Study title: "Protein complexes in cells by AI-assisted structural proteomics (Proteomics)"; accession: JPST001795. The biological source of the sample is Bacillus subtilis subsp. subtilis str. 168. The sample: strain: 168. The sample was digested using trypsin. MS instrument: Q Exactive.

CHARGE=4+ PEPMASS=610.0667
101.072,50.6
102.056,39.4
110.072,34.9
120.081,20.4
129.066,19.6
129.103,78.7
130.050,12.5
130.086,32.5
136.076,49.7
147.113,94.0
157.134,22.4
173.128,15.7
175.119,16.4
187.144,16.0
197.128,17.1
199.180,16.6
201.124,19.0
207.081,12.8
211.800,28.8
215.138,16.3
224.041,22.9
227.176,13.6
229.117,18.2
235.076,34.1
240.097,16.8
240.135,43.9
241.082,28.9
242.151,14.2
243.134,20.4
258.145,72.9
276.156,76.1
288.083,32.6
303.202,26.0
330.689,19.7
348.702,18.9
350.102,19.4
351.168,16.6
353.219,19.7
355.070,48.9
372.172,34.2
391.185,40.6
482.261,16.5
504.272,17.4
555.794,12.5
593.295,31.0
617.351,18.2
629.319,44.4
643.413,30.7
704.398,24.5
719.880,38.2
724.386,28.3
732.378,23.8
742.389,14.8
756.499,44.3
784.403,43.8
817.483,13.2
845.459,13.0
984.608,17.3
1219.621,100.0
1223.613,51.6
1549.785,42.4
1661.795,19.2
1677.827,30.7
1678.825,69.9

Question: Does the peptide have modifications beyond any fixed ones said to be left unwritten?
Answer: None.

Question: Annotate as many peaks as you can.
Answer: 147.113 y1 | 129.103 y1-H2O | 276.156 y2 | 258.145 b2 | 1678.825 y14-NH3 | 101.072 immonium Q | 629.319 b5 | 240.135 b2-H2O | 784.403 y13²⁺ | 1549.785 y13-H2O | 391.185 y3 | 102.056 a1 | 719.880 y12²⁺ | 110.072 immonium H | 130.086 y1-NH3 | 1677.827 y14-H2O | 724.386 b6-H2O | 732.378 y6 | 243.134 internal-LE | 353.219 b3-H2O | 201.124 internal-LD-CO | 617.351 y5 | 229.117 internal-LD | 504.272 y4 | 197.128 internal-TL-H2O | 199.180 internal-LI-CO | 482.261 b4-H2O | 215.138 internal-TL | 187.144 internal-TL-CO | 742.389 b6 | 242.151 internal-IQ | 227.176 internal-LI | 845.459 y7 | 555.794 y9²⁺

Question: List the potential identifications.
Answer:
1. EKLEEIQETLNHQLDLIDEK	99%

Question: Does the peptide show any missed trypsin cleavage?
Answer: 1 found, after K2.

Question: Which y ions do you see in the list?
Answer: y1, y2, y3, y4, y5, y6, y7, y9, y12 and y13.